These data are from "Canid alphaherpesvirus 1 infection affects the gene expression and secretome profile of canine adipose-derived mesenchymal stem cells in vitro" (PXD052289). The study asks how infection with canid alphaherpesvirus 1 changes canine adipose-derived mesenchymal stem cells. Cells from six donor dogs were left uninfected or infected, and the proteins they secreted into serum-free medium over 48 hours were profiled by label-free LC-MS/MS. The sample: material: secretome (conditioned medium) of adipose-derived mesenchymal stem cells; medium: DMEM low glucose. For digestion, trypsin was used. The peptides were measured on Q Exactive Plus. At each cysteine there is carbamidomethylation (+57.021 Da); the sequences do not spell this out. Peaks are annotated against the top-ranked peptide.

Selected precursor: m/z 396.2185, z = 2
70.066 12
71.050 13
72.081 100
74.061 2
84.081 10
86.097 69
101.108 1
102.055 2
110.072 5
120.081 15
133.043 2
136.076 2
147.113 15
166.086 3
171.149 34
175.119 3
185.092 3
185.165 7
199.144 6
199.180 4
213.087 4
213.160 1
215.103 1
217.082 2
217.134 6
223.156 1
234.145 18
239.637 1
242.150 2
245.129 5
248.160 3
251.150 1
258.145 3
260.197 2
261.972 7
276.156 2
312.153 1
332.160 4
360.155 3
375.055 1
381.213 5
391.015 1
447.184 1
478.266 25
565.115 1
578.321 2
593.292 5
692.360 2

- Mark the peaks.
  y1 +K (147.113), y2 +S (234.145), y3 +F (381.213), y4 +P (478.266), y4(2+) (239.637), y5 +D (593.292), y6 +V (692.360), b2 +VV (199.144), a2 (171.149), internal DP-CO (185.092), internal DP (213.087), internal VD (215.103), internal PF-CO (217.134), internal PF (245.129), internal VDP (312.153), internal PFS (332.160), internal DPF (360.155), internal DPFS (447.184), imm(P) (70.066), imm(V) (72.081), imm(K-NH3) (84.081), imm(K) (101.108), imm(F) (120.081)

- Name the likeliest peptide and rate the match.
  VVDPFSK, probability 99%

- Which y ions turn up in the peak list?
  y1, y2, y3, y4, y5 and y6.

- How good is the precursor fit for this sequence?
  theoretical_mz=396.2185; error=-0.1 ppm.

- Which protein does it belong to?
  Small ribosomal subunit protein eS1 (RPS3A, A0A8C0QNL8), residues 21 to 27 (shared; other genes: 12).